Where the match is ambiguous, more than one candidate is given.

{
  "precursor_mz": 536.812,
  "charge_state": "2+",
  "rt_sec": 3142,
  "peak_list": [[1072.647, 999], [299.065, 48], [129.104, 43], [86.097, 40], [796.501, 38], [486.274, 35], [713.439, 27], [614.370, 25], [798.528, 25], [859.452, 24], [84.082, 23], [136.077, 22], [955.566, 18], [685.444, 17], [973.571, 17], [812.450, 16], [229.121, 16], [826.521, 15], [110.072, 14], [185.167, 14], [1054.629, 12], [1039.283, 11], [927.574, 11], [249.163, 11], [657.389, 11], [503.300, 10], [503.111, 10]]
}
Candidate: HLLNTLYKA
Confidence in the match: 40%
Next best: none in contention
Measured neutral mass: 1071.609 Da
Assigned peaks: Imm-K-NH3 = 84.082; Imm-L/I = 86.097; Imm-H = 110.072; Imm-Y = 136.077

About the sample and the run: The sample was taken from Homo sapiens. Recorded for this sample: run type: fraction series; strain: SK-N-MC expressing HLA-A*02:01; material: cells; health: Ewing sarcoma; treatment: untreated; extract: HLA class I peptides (bb7.2 immunoprecipitation); fraction: 10. The peptides went into the measurement without being digested by a protease. These spectra were measured on Orbitrap Fusion.